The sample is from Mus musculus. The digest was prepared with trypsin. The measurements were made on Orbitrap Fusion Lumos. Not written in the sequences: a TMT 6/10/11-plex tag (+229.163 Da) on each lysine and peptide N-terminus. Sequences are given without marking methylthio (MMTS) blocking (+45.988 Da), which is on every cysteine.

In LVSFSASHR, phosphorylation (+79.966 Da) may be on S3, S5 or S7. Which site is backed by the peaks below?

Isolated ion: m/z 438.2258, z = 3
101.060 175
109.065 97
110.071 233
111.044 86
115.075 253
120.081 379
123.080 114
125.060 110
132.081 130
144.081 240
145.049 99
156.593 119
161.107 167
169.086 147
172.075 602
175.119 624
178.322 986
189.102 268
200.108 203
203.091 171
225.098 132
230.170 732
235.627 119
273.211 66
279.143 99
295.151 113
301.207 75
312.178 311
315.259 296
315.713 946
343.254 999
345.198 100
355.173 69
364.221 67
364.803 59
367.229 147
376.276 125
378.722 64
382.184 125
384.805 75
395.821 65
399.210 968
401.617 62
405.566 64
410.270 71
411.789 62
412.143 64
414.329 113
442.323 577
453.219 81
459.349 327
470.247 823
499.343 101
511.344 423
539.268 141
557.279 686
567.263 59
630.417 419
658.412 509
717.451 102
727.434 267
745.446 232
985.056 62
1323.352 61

Answer: S3 (LVS[+79.9663]FSASHR). Evidence: y5++ at 279.143 and y5 at 557.279. Fits S3. Does not fit S5. Agreement with y3 at 399.210, y4 at 470.247 and y5 at 557.279 is found for S3 but not for S7.

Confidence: high
What each peak is:
| m/z | ion |
|---|---|
| 343.25 | b1 |
| 399.21 | y3 |
| 470.25 | y4 |
| 230.17 | whole tag |
| 557.28 | y5 |
| 175.12 | y1 |
| 442.32 | b2 |
| 658.41 | b4-H3PO4 |
| 511.34 | b3-H3PO4 |
| 120.08 | immonium F |
| 312.18 | y2 |
| 315.26 | a1 |
| 110.07 | immonium H |
| 745.45 | b5-H3PO4 |
| 200.11 | y3++ |
| 539.27 | y5-H2O |
| 225.10 | int SH |
| 382.18 | y3-NH3 |
| 156.59 | y2++ |
| 235.63 | y4++ |
| 295.15 | y2-NH3 |
| 414.33 | a2 |
| 279.14 | y5++ |
| 453.22 | y4-NH3 |
| 405.57 | precursor-H3PO4+++ |